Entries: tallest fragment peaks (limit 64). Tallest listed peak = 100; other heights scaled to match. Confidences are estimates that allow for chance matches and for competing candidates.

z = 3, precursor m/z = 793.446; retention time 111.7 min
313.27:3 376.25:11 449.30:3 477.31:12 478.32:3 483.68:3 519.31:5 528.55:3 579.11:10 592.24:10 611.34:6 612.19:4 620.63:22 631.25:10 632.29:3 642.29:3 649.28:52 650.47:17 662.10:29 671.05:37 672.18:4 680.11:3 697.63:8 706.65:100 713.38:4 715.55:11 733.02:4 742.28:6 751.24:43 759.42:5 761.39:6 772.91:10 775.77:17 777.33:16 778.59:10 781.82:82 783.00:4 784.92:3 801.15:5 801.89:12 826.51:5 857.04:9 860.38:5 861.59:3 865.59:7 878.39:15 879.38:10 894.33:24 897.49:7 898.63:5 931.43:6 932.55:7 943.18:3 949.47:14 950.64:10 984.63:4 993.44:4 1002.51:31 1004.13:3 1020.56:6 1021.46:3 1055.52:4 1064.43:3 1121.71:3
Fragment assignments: {"y1": 376.25, "y2": 477.31, "y2 M+1": 478.32, "b10^2+": 579.11, "y3": 592.24, "y4-18": 631.25, "b4": 642.29, "y4": 649.28, "y4 M+1": 650.47, "y11^2+": 662.10, "b12-18^2+": 671.05, "b13-18^2+": 706.65, "b5": 713.38, "b13^2+": 715.55, "b14^2+": 751.24, "y5-18": 759.42, "y5": 777.33, "b15^2+": 801.89, "b6": 826.51, "b16^2+": 865.59, "y6": 878.39, "y6 M+1": 879.38, "b17^2+": 894.33, "b7": 897.49, "b7 M+1": 898.63, "y7-18": 931.43, "y7": 949.47, "y7 M+1": 950.64, "b8": 984.63, "b19^2+ or y8-18": 1002.51, "y8": 1020.56, "y8 M+1": 1021.46, "b9": 1055.52}
Peptide: [TMT6plex]-IEGIALASATTTAATQGDTK[TMT6plex]
Match confidence: 0.99
Theoretical neutral mass: 2377.3106 Da
Matched intensity: 68%
Organism: Paratrimastix pyriformis
Residues the ladder does not order: I1-I4

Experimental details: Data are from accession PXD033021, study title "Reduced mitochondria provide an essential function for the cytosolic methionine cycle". The specimen is from Paratrimastix pyriformis. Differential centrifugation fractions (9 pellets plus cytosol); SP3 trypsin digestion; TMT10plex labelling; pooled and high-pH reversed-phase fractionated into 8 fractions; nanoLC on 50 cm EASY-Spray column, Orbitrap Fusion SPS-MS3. Recorded for this sample: material: cells; tmt channels: differential centrifugation subcellular fractions (LOPIT). The digestion used trypsin. Measured on Orbitrap Fusion (CID). Expect fragment mass errors of up to 0.5 m/z.